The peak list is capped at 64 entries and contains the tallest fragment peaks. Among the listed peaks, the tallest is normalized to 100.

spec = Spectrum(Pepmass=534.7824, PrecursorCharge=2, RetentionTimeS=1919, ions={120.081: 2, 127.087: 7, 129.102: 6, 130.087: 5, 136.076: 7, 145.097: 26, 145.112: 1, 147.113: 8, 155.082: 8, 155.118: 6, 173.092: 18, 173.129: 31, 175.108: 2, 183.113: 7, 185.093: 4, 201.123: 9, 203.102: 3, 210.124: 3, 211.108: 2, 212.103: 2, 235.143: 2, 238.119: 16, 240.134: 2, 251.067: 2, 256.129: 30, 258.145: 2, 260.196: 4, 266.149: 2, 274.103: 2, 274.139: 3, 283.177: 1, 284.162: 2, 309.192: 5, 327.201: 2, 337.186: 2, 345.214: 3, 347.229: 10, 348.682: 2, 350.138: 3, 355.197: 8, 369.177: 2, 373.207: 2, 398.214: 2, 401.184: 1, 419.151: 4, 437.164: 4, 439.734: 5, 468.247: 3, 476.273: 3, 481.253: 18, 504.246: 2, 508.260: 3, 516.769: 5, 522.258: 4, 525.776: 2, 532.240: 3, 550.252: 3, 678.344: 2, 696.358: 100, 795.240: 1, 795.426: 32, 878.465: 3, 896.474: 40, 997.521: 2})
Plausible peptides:
#1 ATTVYGESIK (99%)
Calculated mass: 1067.5499 Da
Precursor mass error: +0.3 ppm
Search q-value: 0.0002
Protein: Glucoamylase (glaA, P36914)
Residues: 520-529
Protein's organism: Aspergillus oryzae
Order not shown by the fragments: Y5-G6
Annotation: y1-H2O+ 129.102; y1-NH3+ 130.087; imm. Y 136.076; a2+ 145.097; y1+ 147.113; b2-H2O+ 155.082; b2+ 173.092; int(TV-CO) 173.129; int(TT-CO) 175.108; int(TV-H2O) 183.113; int(TT-H2O) 185.093; int(TV) 201.123; int(TT) 203.102; b3-H2O+ 256.129; y5-H2O++ 258.145; y2+ 260.196; int(GES) 274.103; b3+ 274.139; a4+ 345.214; y3+ 347.229; y6++ 348.682; int(YGE) 350.138; b4-H2O+ 355.197; b4+ 373.207; y7++ 398.214; int(YGES) 437.164; y8-H2O++ 439.734; y4+ 476.273; p-H2O++ 525.776; y6-H2O+ 678.344; y6+ 696.358; y7+ 795.426; y8-H2O+ 878.465; y8+ 896.474; y9+ 997.521

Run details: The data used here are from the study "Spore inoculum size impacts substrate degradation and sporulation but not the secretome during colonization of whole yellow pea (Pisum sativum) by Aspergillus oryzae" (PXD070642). Organisms in this study: Lathyrus oleraceus and Aspergillus oryzae RIB40. Conditions of this sample: material: aqueous extract of colonized pea; time: 7 days; medium: whole yellow pea (solid-state fermentation). The digest was prepared with trypsin. Spectra from Orbitrap Exploris 480.